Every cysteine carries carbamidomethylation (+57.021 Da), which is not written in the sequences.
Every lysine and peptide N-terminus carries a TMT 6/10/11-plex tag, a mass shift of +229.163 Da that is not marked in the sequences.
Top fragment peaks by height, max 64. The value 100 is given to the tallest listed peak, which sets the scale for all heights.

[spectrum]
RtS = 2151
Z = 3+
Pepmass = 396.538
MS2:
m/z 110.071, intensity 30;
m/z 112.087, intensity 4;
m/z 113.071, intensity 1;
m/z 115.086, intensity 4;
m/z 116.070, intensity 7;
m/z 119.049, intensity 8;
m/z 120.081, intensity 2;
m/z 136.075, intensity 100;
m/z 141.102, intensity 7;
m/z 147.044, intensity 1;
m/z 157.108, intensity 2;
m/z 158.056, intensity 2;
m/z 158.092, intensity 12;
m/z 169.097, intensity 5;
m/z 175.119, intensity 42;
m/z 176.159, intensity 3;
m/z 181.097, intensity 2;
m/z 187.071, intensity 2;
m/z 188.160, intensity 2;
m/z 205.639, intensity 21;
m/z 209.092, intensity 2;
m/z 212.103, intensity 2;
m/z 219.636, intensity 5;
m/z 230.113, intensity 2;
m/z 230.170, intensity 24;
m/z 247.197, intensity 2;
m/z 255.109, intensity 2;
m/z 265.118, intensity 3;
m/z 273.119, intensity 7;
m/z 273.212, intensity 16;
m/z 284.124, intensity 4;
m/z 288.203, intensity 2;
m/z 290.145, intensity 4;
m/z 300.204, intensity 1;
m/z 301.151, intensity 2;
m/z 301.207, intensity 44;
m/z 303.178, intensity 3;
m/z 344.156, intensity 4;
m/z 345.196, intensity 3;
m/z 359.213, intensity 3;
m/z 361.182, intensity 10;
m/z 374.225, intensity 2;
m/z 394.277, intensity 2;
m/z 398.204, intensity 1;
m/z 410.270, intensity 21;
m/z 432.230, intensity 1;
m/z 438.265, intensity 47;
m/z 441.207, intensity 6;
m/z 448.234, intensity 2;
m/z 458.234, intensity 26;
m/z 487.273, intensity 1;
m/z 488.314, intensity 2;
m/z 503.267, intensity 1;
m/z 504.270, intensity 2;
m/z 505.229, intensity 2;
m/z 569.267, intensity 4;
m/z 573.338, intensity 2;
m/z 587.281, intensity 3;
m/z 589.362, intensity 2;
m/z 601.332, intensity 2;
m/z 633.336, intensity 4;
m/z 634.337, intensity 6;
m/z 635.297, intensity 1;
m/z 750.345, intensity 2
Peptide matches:
  AHYEPADR: 99%
Modified residues: only the fixed ones
Theoretical neutral mass: 1186.5934 Da
Peak identities:
110.071: immonium H
112.087: immonium R-17
136.075: immonium Y
141.102: int. PA-28
157.108: y1-18
158.092: y1-17
169.097: int. PA
175.119: y1
181.097: y3^2
187.071: int. AD
219.636: b2^2
230.170: cleaved tag
273.119: y2-17
273.212: a1
284.124: int. PAD
290.145: y2
301.207: b1
344.156: y3-17
361.182: y3
410.270: a2
438.265: b2
441.207: y4-17
458.234: y4
569.267: y5-18
573.338: a3
587.281: y5
601.332: b3
750.345: y6

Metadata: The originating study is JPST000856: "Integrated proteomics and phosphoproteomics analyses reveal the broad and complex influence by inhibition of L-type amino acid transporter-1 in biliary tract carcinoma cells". Organism of origin: Homo sapiens. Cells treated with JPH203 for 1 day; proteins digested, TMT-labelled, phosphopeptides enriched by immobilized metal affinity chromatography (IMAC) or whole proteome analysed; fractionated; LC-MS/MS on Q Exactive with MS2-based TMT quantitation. Conditions of this sample: strain: KKU-100; material: biliary tract cancer cells; extract: whole proteome. Enzyme used for proteolysis: trypsin. The mass spectrometer was Q Exactive.